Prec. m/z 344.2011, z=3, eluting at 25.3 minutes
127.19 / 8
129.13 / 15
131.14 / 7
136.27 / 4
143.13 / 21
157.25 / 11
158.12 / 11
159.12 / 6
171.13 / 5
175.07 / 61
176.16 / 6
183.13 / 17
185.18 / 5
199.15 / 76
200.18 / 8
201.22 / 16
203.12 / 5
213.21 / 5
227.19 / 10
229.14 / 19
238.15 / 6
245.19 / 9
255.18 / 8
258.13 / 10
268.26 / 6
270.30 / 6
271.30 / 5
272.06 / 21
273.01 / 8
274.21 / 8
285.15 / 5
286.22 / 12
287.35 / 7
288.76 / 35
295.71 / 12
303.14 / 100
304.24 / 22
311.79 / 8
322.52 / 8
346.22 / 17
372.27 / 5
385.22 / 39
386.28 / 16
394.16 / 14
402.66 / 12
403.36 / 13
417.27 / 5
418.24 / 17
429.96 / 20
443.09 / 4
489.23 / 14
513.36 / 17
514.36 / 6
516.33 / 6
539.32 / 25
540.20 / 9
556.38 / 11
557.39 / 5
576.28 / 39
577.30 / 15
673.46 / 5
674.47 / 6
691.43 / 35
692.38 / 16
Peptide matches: {"LILDSADKR": "near certain"}
PTMs: none
Chemical formula: C44H79N13O15
Precursor error: -0.4 ppm
Backbone bonds with an ion: 7 of 8
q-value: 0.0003
Species: Methylorubrum extorquens
Precursor neutral mass: 1029.581 Da
Peak annotations:
mz,ion
175.07,y1
303.14,y2
418.24,y3
489.23,y4
245.19,y4++
576.28,y5
288.76,y5++
691.43,y6
346.22,y6++
402.66,y7++
227.19,b2
285.15,y2-H2O
199.15,a2
577.30,y5 M+1
692.38,y6 M+1

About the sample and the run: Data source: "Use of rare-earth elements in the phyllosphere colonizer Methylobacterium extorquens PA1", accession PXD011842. Sample from Methylorubrum extorquens PA1. The sample: strain: PA1; material: bacterial cells. Cleavage enzyme: trypsin. Spectra were recorded on Orbitrap Fusion using HCD fragmentation. The fragment scans are low resolution (about ±0.5 m/z).